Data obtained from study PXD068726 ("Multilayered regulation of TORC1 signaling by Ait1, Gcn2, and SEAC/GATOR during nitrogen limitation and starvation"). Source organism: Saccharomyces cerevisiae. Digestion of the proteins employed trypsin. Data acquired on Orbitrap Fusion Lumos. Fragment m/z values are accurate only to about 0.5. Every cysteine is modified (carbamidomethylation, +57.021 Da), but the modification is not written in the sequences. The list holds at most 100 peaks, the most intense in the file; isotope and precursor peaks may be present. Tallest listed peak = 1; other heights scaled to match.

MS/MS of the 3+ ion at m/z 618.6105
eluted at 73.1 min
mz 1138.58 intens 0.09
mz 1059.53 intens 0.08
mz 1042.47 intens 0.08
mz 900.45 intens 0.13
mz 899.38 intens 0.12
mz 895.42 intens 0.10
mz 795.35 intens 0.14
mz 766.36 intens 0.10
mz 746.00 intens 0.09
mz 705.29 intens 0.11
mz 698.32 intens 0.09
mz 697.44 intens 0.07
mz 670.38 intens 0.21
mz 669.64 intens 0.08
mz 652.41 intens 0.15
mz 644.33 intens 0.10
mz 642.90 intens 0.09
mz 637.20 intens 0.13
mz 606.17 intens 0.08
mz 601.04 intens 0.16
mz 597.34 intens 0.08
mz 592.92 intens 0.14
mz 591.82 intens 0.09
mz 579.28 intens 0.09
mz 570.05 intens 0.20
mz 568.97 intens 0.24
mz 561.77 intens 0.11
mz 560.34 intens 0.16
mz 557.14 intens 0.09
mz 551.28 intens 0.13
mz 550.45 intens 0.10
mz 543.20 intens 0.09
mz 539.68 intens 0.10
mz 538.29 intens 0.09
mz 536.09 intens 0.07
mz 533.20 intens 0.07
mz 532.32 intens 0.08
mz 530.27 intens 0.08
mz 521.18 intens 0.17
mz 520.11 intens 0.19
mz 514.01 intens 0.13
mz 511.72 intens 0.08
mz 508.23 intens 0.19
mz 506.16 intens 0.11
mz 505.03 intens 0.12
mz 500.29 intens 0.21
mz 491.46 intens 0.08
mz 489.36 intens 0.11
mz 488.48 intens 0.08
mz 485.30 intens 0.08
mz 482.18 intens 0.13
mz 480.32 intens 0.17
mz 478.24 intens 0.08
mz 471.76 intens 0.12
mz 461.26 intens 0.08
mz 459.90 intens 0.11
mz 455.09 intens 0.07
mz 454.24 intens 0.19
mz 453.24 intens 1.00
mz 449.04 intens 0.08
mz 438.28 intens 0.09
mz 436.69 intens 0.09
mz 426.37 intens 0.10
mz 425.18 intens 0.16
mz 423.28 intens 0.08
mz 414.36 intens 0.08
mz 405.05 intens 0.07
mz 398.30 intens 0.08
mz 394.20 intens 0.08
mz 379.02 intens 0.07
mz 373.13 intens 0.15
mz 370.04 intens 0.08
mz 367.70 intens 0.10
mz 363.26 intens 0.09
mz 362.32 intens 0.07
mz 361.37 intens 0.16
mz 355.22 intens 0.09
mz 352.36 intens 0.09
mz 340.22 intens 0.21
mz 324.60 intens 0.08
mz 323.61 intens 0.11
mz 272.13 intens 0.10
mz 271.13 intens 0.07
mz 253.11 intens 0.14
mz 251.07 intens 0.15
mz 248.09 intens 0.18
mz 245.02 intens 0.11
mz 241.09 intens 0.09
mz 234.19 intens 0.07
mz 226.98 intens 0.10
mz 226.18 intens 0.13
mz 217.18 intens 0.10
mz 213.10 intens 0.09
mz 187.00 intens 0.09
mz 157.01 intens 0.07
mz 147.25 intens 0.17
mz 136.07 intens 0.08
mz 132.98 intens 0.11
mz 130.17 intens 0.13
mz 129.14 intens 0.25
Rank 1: RNS[Phospho]IPFCNDGIHDTK
Conf.: 99%
Mods: phosphorylation on S3; Mass error: +9.1 ppm; From protein: Protein STB6 (STB6, P36085); Organism: Saccharomyces cerevisiae; Observed mass: 1852.810 Da; Order not shown by the fragments: R1-N2, S3-I4, P5-F6, N8-D9, G10-I11
Identified fragments: 453.24 (b4-98); 129.14 (a1 or y1-18); 500.29 (y4); 340.22 (b3-98); 670.38 (y6); 454.24 (b4-98+i); 248.09 (y2); 147.25 (y1); 652.41 (y11^2 or y6-18); 592.92 (b9^2); 795.35 (b6); 551.28 (b4); 899.38 (y8); 363.26 (y3); 530.27 (y9^2); 136.07 (b2^2); 1059.53 (y9); 478.24 (b7^2); 398.30 (b6^2); 271.13 (b2)